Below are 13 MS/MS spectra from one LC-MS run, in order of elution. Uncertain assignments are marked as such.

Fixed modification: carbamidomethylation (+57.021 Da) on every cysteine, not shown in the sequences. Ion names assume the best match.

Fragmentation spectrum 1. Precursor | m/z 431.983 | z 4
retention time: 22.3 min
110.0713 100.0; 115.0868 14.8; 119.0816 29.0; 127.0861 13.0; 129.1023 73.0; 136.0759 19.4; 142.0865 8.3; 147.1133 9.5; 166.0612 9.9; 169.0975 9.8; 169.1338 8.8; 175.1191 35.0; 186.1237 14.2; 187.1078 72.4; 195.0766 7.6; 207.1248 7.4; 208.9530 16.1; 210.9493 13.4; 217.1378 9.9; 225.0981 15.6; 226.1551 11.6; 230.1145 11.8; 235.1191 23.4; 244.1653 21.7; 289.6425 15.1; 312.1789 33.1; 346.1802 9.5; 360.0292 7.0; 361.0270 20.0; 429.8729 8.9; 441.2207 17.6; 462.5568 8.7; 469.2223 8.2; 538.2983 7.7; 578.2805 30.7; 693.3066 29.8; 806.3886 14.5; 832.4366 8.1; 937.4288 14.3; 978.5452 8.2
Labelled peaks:
m/z 110.0713: imm H
m/z 129.1023: y1-H2O
m/z 147.1133: y1
m/z 226.1551: y2-H2O
m/z 230.1145: b2
m/z 244.1653: y2
m/z 538.2983: y10²⁺
m/z 978.5452: y9
What it could be:
1. TQPVHSPPPREPSAPK, probability 0.90
Chemical formula: C76H121N23O23
Backbone bonds with an ion: 5 of 15
Looks chimeric with: DVKPHNVMIDHEHR (4+), giving y1 175.1191, y2 312.1789, y3 441.2207, y4 578.2805, y5 693.3066, y6 806.3886, y7 937.4288

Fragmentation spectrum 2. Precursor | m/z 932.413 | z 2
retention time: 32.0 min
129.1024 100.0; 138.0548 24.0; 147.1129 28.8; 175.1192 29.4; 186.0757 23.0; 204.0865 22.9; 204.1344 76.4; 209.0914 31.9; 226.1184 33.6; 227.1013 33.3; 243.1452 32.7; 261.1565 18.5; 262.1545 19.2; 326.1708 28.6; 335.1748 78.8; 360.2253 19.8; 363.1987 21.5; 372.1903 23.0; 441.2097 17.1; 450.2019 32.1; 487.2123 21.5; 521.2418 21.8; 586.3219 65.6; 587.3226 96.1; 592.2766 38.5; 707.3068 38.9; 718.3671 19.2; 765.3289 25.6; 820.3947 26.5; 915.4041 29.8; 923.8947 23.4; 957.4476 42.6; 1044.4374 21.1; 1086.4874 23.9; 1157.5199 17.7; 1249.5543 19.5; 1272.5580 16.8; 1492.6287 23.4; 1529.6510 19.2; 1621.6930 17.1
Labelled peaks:
m/z 129.1024: y1-H2O
m/z 147.1129: y1
m/z 204.1344: y2
m/z 226.1184: b2-NH3
m/z 243.1452: b2
m/z 335.1748: y3
m/z 372.1903: b3
m/z 450.2019: y4
m/z 487.2123: b4
m/z 521.2418: y5
m/z 592.2766: y6
m/z 707.3068: y7
m/z 765.3289: b13²⁺
m/z 820.3947: y8
m/z 923.8947: p-NH3²⁺
m/z 957.4476: y9
m/z 1044.4374: b8
m/z 1086.4874: y10
m/z 1157.5199: b9
m/z 1249.5543: y11
m/z 1272.5580: b10
m/z 1492.6287: y13
m/z 1529.6510: b13
m/z 1621.6930: y14
What it could be:
1. NKEDQYEHLDAADMGK, probability 0.99
Chemical formula: C77H118N22O30S
Backbone bonds with an ion: 14 of 15

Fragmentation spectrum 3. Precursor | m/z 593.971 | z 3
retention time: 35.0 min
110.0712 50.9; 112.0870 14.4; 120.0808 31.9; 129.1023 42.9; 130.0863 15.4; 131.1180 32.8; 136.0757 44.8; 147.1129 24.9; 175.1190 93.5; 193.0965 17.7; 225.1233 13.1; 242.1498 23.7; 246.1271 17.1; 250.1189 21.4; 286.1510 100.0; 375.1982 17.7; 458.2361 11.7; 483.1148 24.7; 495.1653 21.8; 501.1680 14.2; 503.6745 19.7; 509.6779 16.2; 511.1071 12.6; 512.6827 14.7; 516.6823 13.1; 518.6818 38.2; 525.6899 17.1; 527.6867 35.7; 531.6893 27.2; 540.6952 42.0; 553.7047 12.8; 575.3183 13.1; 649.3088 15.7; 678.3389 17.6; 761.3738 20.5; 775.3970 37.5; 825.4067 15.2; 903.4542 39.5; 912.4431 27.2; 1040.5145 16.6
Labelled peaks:
m/z 110.0712: imm H
m/z 112.0870: imm R-NH3
m/z 175.1190: y1
m/z 225.1233: b2-NH3
m/z 242.1498: b2
m/z 575.3183: y5
m/z 649.3088: y12²⁺
m/z 761.3738: y14-NH3²⁺
m/z 775.3970: y7
m/z 825.4067: y15-NH3²⁺
m/z 903.4542: y8
m/z 1040.5145: y9
What it could be:
1. LQQLGEAHQAESEALR, probability 0.90
Chemical formula: C74H122N24O27
Backbone bonds with an ion: 7 of 15

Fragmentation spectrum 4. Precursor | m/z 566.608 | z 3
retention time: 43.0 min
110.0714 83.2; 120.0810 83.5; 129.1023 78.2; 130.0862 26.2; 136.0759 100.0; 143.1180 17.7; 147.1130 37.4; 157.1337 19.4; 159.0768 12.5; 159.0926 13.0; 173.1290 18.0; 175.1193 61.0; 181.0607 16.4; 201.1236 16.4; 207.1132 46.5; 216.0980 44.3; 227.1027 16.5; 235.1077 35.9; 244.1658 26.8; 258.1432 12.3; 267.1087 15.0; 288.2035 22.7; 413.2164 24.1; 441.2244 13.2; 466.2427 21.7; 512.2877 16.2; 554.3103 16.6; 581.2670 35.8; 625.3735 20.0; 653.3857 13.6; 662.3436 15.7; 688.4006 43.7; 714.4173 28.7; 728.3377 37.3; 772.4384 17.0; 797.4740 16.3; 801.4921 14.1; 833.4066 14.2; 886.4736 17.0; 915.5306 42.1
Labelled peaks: no assignments
What it could be: unassigned

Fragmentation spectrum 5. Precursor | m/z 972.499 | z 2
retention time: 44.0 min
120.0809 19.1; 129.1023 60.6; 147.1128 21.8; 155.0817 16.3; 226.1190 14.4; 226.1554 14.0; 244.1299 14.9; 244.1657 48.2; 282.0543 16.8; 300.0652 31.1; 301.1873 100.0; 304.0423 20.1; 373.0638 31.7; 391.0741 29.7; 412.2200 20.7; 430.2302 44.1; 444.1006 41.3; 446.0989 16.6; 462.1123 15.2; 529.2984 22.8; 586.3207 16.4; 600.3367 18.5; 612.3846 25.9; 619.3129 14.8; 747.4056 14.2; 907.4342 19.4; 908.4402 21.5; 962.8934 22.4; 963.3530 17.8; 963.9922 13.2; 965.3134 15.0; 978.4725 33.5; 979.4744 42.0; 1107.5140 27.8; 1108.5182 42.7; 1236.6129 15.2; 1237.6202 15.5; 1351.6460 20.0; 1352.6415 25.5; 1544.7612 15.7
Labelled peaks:
m/z 129.1023: y1-H2O
m/z 147.1128: y1
m/z 963.9922: p-NH3²⁺
m/z 1544.7612: y14
What it could be:
1. QATVGDVNTERPGMLDLK, probability 0.60

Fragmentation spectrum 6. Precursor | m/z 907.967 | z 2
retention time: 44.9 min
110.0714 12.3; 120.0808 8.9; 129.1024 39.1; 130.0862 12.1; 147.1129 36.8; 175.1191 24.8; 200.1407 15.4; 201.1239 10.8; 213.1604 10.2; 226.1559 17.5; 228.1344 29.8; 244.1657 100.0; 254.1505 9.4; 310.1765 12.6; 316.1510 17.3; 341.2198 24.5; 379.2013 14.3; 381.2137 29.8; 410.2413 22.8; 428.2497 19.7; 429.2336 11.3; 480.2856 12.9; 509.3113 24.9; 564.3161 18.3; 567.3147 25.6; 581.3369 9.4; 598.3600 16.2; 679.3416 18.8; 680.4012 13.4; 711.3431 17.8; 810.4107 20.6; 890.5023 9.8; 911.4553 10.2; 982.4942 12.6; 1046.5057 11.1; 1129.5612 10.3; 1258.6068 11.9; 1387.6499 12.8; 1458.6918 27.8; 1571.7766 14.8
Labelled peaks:
m/z 110.0714: imm H
m/z 120.0808: imm F
m/z 129.1024: y1-H2O
m/z 130.0862: y1-NH3
m/z 147.1129: y1
m/z 201.1239: b2
m/z 226.1559: y2-H2O
m/z 244.1657: y2
m/z 254.1505: b3-H2O
m/z 711.3431: b7
m/z 810.4107: b8
m/z 911.4553: b9
m/z 982.4942: b10
m/z 1129.5612: b11
m/z 1258.6068: b12
m/z 1387.6499: b13
m/z 1458.6918: b14
m/z 1571.7766: b15
What it could be:
1. ISASSQHVTAFEEAIPK, probability 0.99
Chemical formula: C80H127N21O27
Backbone bonds with an ion: 11 of 16

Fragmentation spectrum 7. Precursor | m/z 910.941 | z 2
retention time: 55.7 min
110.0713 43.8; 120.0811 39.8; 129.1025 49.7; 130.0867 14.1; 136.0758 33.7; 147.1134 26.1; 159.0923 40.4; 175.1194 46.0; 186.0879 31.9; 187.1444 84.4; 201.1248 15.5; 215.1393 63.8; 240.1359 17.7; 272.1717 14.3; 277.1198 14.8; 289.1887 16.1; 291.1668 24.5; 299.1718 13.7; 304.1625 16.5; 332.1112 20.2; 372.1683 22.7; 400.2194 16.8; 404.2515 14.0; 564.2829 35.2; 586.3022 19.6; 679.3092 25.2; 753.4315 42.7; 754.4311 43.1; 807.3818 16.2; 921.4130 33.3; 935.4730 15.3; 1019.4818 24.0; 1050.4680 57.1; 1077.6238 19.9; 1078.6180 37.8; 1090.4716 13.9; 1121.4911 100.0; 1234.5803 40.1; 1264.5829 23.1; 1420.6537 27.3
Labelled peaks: no assignments
What it could be: unknown

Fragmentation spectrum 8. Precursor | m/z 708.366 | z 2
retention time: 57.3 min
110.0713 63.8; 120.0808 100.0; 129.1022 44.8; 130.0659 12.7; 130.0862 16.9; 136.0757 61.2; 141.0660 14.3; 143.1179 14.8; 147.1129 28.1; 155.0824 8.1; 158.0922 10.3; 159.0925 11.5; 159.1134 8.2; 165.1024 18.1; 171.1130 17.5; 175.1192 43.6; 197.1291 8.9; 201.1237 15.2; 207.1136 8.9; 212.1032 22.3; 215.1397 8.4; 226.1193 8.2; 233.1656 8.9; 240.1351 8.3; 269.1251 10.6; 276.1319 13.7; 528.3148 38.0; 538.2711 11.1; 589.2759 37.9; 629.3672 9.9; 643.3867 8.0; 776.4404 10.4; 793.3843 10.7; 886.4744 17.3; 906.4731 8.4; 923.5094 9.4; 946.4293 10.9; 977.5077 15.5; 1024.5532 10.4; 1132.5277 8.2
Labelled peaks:
m/z 143.1179: a2
m/z 158.0922: y1-NH3
m/z 171.1130: b2
m/z 175.1192: y1
m/z 589.2759: y5
m/z 946.4293: y8
m/z 1132.5277: y10
What it could be:
1. AVLSVELDPMEGR, probability 0.90
Chemical formula: C60H102N16O21S
Backbone bonds with an ion: 5 of 12

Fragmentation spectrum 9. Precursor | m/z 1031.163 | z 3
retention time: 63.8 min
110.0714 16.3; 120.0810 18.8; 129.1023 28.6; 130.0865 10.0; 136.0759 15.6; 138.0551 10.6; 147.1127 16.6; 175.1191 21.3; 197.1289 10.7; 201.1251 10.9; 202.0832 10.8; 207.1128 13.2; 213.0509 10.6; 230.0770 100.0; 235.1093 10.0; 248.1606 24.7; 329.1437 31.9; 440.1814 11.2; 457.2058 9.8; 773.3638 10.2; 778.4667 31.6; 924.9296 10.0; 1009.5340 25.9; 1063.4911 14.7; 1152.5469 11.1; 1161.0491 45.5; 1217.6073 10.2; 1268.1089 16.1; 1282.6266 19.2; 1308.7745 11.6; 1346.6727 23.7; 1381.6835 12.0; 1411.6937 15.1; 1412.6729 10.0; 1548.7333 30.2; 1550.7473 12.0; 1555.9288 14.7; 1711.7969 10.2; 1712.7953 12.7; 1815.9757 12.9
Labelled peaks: no assignments
What it could be: no confident match
Part of the spectrum fits: DNVAGVTLPVFEHYHEGTDSYELTGLAR (3+), giving y1 175.1191, b2 230.0770, b3 329.1437, b5 457.2058, y9 1009.5340, y12 1282.6266, y14 1548.7333, y15 1711.7969

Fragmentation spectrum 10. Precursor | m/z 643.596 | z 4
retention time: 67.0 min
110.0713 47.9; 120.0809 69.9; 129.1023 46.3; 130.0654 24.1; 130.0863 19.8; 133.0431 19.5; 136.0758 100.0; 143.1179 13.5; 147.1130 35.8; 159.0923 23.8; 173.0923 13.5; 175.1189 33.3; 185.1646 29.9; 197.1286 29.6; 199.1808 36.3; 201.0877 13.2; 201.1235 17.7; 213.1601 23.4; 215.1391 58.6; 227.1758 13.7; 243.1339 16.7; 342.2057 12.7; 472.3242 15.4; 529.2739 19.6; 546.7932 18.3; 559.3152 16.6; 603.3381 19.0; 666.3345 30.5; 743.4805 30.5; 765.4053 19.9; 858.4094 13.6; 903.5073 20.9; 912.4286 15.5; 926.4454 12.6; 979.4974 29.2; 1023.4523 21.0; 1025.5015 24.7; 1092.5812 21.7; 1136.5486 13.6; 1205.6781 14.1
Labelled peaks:
m/z 110.0713: imm H
m/z 129.1023: y1-H2O
m/z 130.0863: y1-NH3
m/z 147.1130: y1
m/z 215.1391: a2
m/z 243.1339: b2
m/z 342.2057: b3
m/z 529.2739: y5
m/z 546.7932: y10²⁺
m/z 603.3381: y11²⁺
m/z 666.3345: y6
m/z 765.4053: y7
m/z 903.5073: y17²⁺
m/z 979.4974: y9
m/z 1023.4523: b10-H2O
m/z 1092.5812: y10
m/z 1136.5486: b11-H2O
m/z 1205.6781: y11
What it could be:
1. ELVDTAHSMGIIVLLDVVHSHASK, probability 0.90
Chemical formula: C113H187N31O35S
Backbone bonds with an ion: 10 of 23

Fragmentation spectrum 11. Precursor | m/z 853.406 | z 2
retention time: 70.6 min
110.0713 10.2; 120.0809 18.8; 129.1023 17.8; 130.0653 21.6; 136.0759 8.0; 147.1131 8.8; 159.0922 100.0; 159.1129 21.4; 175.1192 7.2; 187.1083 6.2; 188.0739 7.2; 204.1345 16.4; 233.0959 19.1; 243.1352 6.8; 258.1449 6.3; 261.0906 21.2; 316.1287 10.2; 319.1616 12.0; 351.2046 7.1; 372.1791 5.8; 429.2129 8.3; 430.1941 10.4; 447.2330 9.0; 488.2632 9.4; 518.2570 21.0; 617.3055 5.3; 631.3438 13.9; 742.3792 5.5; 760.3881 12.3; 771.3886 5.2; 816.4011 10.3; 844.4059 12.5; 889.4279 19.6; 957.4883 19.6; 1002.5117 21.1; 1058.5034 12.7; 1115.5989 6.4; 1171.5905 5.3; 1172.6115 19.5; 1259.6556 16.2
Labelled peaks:
m/z 129.1023: y1-H2O
m/z 147.1131: y1
m/z 159.0922: imm W
m/z 187.1083: y2-NH3
m/z 204.1345: y2
m/z 233.0959: a2
m/z 243.1352: int. LE
m/z 258.1449: int. SGL
m/z 261.0906: b2
m/z 316.1287: int. EW
m/z 319.1616: y3
m/z 372.1791: y7-NH3²⁺
m/z 429.2129: y4-H2O
m/z 430.1941: y4-NH3
m/z 518.2570: y5
m/z 631.3438: y6
m/z 742.3792: y7-H2O
m/z 760.3881: y7
m/z 844.4059: p-H2O²⁺
m/z 889.4279: y8
m/z 1002.5117: y9
m/z 1115.5989: y10
m/z 1172.6115: y11
m/z 1259.6556: y12
What it could be:
1. MEWSGLLEELAQDGK, probability 0.99
Chemical formula: C74H116N18O26S
Backbone bonds with an ion: 12 of 14
Looks chimeric with: SVDGKEDLIWELLNQAQEHFGK (3+), giving y3 351.2046, y4 488.2632, y5 617.3055, y7 816.4011, b9 957.4883, y9 1058.5034, y10 1171.5905

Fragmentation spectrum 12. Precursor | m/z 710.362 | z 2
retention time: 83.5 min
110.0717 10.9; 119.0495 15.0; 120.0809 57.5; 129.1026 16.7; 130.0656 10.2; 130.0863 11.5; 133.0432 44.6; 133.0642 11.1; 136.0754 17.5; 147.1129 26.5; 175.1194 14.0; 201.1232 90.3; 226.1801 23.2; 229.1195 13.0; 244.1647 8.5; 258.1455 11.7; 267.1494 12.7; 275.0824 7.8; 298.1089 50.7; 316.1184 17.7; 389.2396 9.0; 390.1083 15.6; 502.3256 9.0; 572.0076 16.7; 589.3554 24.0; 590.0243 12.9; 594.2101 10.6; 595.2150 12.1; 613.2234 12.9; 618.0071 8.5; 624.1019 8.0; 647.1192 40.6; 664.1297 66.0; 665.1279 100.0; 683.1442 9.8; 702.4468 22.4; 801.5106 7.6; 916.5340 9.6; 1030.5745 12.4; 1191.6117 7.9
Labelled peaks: no assignments
What it could be: no peptide assigned
Part of the spectrum fits: DICNDVLSLLEK (2+), giving y1 147.1129, b2 229.1195, y3 389.2396, y4 502.3256, y5 589.3554, y7 801.5106, y8 916.5340, y9 1030.5745

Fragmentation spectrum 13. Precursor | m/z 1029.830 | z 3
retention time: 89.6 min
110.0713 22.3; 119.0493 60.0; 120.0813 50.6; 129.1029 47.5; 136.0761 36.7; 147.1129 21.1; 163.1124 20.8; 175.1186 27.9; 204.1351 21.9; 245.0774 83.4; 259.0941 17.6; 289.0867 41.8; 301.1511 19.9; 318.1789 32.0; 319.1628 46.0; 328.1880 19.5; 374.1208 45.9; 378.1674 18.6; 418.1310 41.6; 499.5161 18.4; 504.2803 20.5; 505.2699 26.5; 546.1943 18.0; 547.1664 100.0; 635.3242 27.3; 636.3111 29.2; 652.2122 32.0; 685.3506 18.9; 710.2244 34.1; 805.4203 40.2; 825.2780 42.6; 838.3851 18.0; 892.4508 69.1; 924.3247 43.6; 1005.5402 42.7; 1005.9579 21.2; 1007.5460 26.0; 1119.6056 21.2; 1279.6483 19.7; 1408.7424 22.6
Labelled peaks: no assignments
What it could be: unknown

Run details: Taxonomy: Oryctolagus cuniculus. The protease used was trypsin. The peptides were measured on Orbitrap Exploris 240.